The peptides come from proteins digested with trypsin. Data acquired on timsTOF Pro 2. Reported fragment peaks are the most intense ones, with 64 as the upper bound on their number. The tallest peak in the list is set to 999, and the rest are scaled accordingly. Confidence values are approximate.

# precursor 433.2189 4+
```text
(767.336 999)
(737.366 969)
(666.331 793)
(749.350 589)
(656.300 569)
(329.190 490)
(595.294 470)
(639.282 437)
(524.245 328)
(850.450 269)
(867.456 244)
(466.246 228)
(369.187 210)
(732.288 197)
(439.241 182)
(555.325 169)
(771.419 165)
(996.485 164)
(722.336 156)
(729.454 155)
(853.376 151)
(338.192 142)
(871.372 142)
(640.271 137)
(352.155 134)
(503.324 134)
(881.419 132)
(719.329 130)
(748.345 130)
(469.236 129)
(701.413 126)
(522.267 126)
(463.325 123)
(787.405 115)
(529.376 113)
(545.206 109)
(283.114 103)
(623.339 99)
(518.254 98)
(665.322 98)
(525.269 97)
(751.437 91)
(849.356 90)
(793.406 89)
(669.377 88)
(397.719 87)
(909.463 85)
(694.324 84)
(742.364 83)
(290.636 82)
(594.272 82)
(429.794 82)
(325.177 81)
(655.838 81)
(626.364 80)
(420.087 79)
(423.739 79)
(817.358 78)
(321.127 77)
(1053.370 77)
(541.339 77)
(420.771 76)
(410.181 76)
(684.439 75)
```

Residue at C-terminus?
Arginine [R].

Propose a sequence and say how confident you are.
1) LHSEGDQLLAAEHPGR - firm, 99%

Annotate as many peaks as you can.
b7: 767.336
y7: 737.366
y6: 666.331
y3: 329.190
y5: 595.294
b5: 524.245
y8: 850.450
y4: 466.246
y7++: 369.187